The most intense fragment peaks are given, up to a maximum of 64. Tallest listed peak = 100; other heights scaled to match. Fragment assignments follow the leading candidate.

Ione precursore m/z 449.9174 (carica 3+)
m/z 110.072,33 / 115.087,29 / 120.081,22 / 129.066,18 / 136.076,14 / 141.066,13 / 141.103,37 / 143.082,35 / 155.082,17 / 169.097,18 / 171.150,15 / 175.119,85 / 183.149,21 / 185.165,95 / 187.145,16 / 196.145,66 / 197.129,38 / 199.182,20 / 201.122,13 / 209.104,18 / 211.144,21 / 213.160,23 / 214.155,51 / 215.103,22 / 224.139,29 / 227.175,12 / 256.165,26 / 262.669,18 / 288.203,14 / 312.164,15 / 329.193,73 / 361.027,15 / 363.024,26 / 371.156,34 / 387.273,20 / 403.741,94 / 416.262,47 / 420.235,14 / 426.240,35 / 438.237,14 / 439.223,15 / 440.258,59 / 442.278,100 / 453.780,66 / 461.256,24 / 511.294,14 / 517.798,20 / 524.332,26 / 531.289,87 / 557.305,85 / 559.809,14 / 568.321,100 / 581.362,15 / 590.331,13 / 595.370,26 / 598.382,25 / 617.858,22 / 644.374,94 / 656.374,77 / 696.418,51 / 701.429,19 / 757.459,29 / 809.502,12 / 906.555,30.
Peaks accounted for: imm. H = 110.072 | a2 = 141.103 | b2 = 169.097 | y1 = 175.119 | y4^2+ = 262.669 | y2 = 288.203 | internal-PGTD = 371.156 | y3 = 387.273 | y12^3+ = 426.240 | y8^2+ = 453.780 | y9^2+ = 511.294 | y4 = 524.332 | y11^2+ = 590.331 | y5 = 595.370 | y6 = 696.418 | y7 = 809.502 | y8 = 906.555
Ranked matches:
#1 APGTDPLTAHVLR - 0.99
Modified residues: none | Precursor mass error: -0.2 ppm | Cleavages seen: 11 of 12 | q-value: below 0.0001 | Protein: Monooxygenase with luciferase-like ATPase activity (FRAAL4024, Q0RIK2) | Protein positions: 115-127 | Species: Frankia alni | Stretches of unproven order: G3-T4

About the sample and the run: Origin (species): Frankia alni ACN14a. Recorded for this sample: strain: ACN14a. The proteins were cleaved with trypsin. Instrument for these spectra: Q Exactive.